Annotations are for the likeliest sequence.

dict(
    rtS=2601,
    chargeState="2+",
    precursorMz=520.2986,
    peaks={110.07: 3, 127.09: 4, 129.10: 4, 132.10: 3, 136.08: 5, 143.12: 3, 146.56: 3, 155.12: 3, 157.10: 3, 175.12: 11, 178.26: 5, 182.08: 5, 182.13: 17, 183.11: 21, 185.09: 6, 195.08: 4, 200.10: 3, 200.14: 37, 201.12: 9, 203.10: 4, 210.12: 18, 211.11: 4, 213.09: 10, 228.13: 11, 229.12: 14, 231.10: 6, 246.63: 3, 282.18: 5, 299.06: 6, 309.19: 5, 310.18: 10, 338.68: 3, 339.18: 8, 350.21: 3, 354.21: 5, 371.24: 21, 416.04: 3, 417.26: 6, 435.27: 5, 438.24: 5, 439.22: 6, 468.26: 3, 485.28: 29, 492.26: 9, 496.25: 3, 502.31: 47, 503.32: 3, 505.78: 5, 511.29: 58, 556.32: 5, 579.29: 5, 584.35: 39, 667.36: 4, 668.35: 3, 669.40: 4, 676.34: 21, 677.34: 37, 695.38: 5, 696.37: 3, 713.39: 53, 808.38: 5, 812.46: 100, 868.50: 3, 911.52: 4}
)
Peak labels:
- 175.12: y1
- 371.24: y3
- 485.28: y4
- 584.35: y5
- 713.39: y6
- 812.46: y7
- 228.13: b2
- 354.21: y3-NH3
- 468.26: y4-NH3
- 695.38: y6-H2O
- 696.37: y6-NH3
- 210.12: b2-H2O
- 211.11: b2-NH3
- 309.19: b3-H2O
- 310.18: b3-NH3
- 438.24: b4-H2O
- 439.22: b4-NH3
- 200.14: a2
- 511.29: p-H2O++
- 201.12: int VE-CO
- 229.12: int VE
ID: QVVEVNPVR
Match probability: 0.99
Mass error: +0.4 ppm
Explained intensity: 59%
Bond coverage: 6 of 8
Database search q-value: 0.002
Protein match: Prostaglandin E synthase 2 (PTGES2, Q9H7Z7)
Residues: 128-136
Species: Homo sapiens
Order taken from the database: Q1-V2, P7-V8

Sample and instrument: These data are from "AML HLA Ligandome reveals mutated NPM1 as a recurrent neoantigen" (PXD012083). The material is from Homo sapiens. The sample: clinical group: acute myeloid leukemia; extract: HLA-bound peptides (immunoprecipitation). Peptides analyzed as is, no protease digest. Fragmentation used: HCD.